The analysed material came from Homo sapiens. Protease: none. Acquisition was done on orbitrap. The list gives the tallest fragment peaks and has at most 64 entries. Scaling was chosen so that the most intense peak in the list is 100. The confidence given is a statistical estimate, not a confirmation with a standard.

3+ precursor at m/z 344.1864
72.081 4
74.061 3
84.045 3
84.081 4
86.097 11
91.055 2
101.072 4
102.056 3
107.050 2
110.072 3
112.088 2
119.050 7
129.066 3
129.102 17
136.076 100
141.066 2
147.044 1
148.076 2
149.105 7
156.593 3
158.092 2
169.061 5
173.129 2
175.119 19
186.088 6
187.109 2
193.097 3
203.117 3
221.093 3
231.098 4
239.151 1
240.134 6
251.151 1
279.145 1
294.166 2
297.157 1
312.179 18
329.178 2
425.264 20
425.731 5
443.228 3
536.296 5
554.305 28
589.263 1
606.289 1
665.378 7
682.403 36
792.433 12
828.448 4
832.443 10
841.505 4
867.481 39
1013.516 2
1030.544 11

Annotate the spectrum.
175.119 = y1; 312.179 = y2; 156.593 = y2++; 425.264 = y3; 554.305 = y4; 682.403 = y5; 867.481 = y7; 221.093 = b2; 606.289 = b5; 158.092 = y1-NH3; 294.166 = y2-H2O; 536.296 = y4-H2O; 665.378 = y5-NH3; 425.731 = y7-NH3++; 589.263 = b5-NH3; 193.097 = a2; 1030.544 = p; 186.088 = int(GQ); 251.151 = int(IH); 443.228 = int(GQKE); 84.045 = Imm-E-H2O; 84.081 = Imm-K-NH3; 86.097 = Imm-L/I; 101.072 = Imm-Q; 102.056 = Imm-E; 110.072 = Imm-H; 112.088 = Imm-R-NH3; 136.076 = Imm-Y

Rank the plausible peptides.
{"YGQKEIHR": "99%"}

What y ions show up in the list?
y1, y2, y3, y4, y5 and y7.

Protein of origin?
Ras GTPase-activating protein-binding protein 1 (G3BP1, Q13283), residues 56 to 63.

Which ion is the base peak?
Identity of m/z 136.076: Imm-Y - the immonium ion of tyrosine.